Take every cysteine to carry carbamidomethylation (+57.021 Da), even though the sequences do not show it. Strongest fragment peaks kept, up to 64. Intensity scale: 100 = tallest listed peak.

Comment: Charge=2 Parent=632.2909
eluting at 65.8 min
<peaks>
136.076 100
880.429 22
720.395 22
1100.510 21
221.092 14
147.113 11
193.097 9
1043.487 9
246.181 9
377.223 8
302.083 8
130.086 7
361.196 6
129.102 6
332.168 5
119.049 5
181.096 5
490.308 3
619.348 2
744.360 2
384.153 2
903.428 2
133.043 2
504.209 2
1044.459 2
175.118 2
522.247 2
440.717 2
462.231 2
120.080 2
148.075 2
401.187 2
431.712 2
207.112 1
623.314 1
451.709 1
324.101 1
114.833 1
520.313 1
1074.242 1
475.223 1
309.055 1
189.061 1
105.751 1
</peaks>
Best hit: YGYCTEIMVK
Reliability: 0.99
Formula: C56H86N12O17S2 | Theoretical neutral mass: 1262.5675 Da | Matched intensity: 82% | Bonds covered: 9 of 9 | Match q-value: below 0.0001 | Protein's organism: Liquorilactobacillus hordei
Identified fragments: 129.102 = y1-H2O, 130.086 = y1-NH3, 133.043 = C(cam) immonium, 136.076 = Y immonium, 147.113 = y1, 193.097 = a2, 221.092 = b2, 246.181 = y2, 324.101 = YC internal, 377.223 = y3, 384.153 = b3, 431.712 = y7-H2O(2+), 440.717 = y7(2+), 475.223 = TEIM internal, 490.308 = y4, 504.209 = CTEI internal, 522.247 = y8(2+), 619.348 = y5, 720.395 = y6, 880.429 = y7, 1043.487 = y8, 1100.510 = y9

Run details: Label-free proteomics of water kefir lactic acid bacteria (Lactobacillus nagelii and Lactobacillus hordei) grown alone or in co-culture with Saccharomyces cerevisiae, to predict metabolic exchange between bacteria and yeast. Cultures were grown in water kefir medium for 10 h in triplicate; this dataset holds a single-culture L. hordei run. Sample conditions: organism: Liquorilactobacillus hordei; strain: TMW 1.1822; material: whole culture cells; treatment: none (single culture); time: 10 hour; medium: water kefir medium. The digesting enzyme was trypsin. Spectra were acquired by HCD fragmentation; the instrument was Q Exactive HF.